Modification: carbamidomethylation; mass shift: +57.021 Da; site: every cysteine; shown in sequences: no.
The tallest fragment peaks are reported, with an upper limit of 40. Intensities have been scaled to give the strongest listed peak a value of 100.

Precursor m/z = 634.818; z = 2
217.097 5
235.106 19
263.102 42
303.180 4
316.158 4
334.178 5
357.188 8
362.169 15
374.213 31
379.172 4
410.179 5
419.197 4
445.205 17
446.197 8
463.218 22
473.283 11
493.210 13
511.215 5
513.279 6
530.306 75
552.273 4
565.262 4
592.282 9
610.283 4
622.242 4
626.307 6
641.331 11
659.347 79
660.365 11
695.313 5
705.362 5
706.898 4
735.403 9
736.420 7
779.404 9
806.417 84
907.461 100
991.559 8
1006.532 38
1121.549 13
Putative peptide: FDVTFEGVAGAR
Certainty: firm
Chemical formula: C57H85N15O18
Calculated mass: 1267.6197 Da
Share of listed intensity explained: 84%
Bond coverage: 9 of 11
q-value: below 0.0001
From protein: Polyferredoxin protein fixG (fixG, A0A0H3C861)
Precursor neutral mass: 1267.621 Da
Peak annotations:
  303.180 y3
  374.213 y4
  473.283 y5
  530.306 y6
  659.347 y7
  806.417 y8
  907.461 y9
  1006.532 y10
  1121.549 y11
  263.102 b2
  362.169 b3
  463.218 b4
  610.283 b5
  357.188 y4-NH3
  513.279 y6-NH3
  641.331 y7-H2O
  552.273 y11-H2O++
  445.205 b4-H2O
  592.282 b5-H2O
  235.106 a2
  334.178 a3
  626.307 precursor-NH3++

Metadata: Sampled organism(s): Caulobacter vibrioides NA1000. Digestion enzyme: trypsin. Measured on timsTOF Pro.